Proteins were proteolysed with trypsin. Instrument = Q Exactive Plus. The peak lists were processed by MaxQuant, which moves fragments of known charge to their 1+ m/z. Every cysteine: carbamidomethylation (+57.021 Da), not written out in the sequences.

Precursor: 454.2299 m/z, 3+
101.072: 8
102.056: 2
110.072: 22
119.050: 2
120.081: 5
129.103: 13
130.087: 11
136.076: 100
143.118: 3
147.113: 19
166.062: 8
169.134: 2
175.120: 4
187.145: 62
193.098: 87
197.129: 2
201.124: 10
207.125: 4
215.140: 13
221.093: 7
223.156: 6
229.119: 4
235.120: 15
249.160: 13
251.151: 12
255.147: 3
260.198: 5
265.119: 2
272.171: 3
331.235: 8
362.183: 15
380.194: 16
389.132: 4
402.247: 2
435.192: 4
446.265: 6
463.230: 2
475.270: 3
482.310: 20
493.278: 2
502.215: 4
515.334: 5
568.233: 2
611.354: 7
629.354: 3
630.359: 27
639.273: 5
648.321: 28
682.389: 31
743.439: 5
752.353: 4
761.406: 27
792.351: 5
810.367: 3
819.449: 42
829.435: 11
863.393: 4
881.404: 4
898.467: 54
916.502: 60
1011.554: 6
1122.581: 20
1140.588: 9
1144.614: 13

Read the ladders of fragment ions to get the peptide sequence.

The precursor sits at m/z 454.2299 with charge 3+, so the neutral mass is 1359.668 Da.

Stepping through the y ions from the C-terminus, beginning from water plus a proton (19.018):
y1 147.113: +128.095 = K
y2 260.198: +113.085 = L/I
y3 331.235: +71.037 = A
y4 446.265: +115.030 = D
y6 648.321: +202.056 = tentatively D + S, order unknown
y7 761.406: +113.085 = L/I
y8 898.467: +137.061 = H
y9 1011.554: +113.087 = L/I
y10 1140.588: +129.034 = E
The whole peptide (MH+) lies 220.09 above the last y ion, matching tentatively G + Y, order unknown

The steps fix {220.09}ELHL{202.056}DALK, where a mass stands for residues that they leave open. I and L are not distinguished.

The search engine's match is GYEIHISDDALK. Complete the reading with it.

GY accounts for the 220.09 gap (calc. 220.085).
SD accounts for the 202.056 gap (calc. 202.059).
The whole peptide comes to 1359.667 Da, against 1359.668 measured.

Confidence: 99%
Peak annotations:
- Imm-E, 102.056
- Imm-H, 110.072
- y1-H2O, 129.103
- y1-NH3, 130.087
- Imm-Y, 136.076
- y1, 147.113
- a2, 193.098
- int IS, 201.124
- b2, 221.093
- int IH-CO, 223.156
- int IH, 251.151
- y2, 260.198
- y3, 331.235
- int EIH-H2O, 362.183
- int EIH, 380.194
- int SDDA, 389.132
- y4, 446.265
- int EIHI, 493.278
- y6, 648.321
- y7, 761.406
- y8, 898.467
- y9, 1011.554
- y10-H2O, 1122.581
- y10, 1140.588